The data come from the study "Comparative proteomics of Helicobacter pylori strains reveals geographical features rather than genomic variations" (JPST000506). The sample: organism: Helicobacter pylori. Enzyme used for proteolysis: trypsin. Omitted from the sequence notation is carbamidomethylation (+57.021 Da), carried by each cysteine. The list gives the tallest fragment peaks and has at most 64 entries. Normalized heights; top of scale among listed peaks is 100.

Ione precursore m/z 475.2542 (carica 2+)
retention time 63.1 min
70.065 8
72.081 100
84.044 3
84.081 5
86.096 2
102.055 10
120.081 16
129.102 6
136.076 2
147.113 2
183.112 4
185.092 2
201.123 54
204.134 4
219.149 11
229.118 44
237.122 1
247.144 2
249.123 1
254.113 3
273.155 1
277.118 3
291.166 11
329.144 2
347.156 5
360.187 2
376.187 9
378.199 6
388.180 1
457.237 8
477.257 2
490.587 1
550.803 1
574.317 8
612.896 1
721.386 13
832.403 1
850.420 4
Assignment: VEFVPSSGK (confidence 0.99)
Modified residues: none
Calculated monoisotopic mass: 948.4916 Da
Error: +2.3 ppm
Backbone bonds with an ion: 7 of 8
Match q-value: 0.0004
Source protein: Isoleucine--tRNA ligase (ileS, P56456)
Protein's organism: Helicobacter pylori
Observed mass: 948.494 Da
Order taken from the database: V4-P5
Assigned peaks: 70.065: imm(P) | 72.081: imm(V) | 84.044: imm(E-H2O) | 84.081: imm(K-NH3) | 102.055: imm(E) | 120.081: imm(F) | 129.102: y1-H2O | 147.113: y1 | 185.092: internal-PS | 201.123: a2 | 204.134: y2 | 219.149: internal-FV-CO | 229.118: b2 | 247.144: internal-FV | 249.123: internal-EF-CO | 273.155: y3-H2O | 277.118: internal-EF | 291.166: y3 | 329.144: internal-PSSG | 360.187: y4-H2O | 376.187: b3 | 378.199: y4 | 574.317: y6 | 721.386: y7 | 850.420: y8